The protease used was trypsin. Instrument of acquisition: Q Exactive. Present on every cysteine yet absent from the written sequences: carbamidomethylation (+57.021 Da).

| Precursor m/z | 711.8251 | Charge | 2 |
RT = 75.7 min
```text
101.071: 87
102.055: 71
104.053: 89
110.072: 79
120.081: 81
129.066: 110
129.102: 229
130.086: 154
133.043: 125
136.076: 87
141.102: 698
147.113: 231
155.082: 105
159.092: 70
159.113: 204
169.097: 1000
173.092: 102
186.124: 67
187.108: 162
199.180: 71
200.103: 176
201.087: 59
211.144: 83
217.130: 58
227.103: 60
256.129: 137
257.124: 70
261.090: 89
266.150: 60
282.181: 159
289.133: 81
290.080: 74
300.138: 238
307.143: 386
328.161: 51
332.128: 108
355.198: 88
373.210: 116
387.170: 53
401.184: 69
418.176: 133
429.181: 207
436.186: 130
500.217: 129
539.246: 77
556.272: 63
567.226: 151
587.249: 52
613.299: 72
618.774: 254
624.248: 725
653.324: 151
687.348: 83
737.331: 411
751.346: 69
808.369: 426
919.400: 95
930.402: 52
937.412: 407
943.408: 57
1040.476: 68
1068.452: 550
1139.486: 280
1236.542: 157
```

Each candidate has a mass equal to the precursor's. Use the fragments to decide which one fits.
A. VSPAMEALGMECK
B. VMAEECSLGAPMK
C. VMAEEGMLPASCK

(A)

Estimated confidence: 99%
Peak identities:
m/z 147.113: y1
m/z 307.143: y2
m/z 436.186: y3
m/z 567.226: y4
m/z 624.248: y5
m/z 737.331: y6
m/z 808.369: y7
m/z 937.412: y8
m/z 1068.452: y9
m/z 1139.486: y10
m/z 1236.542: y11
m/z 618.774: y11 2+
m/z 187.108: b2
m/z 355.198: b4
m/z 129.102: y1-H2O
m/z 130.086: y1-NH3
m/z 289.133: y2-H2O
m/z 418.176: y3-H2O
m/z 919.400: y8-H2O
m/z 169.097: b2-H2O
m/z 266.150: b3-H2O
m/z 159.113: a2
m/z 173.092: internal EA-CO
m/z 201.087: internal EA
m/z 256.129: internal SPA
m/z 261.090: internal ME
m/z 290.080: internal EC
m/z 300.138: internal PAM
m/z 332.128: internal AME
m/z 387.170: internal SPAM
m/z 429.181: internal PAME
m/z 500.217: internal PAMEA
m/z 613.299: internal PAMEAL
m/z 102.055: Imm-E
m/z 104.053: Imm-M
m/z 133.043: Imm-C(cam)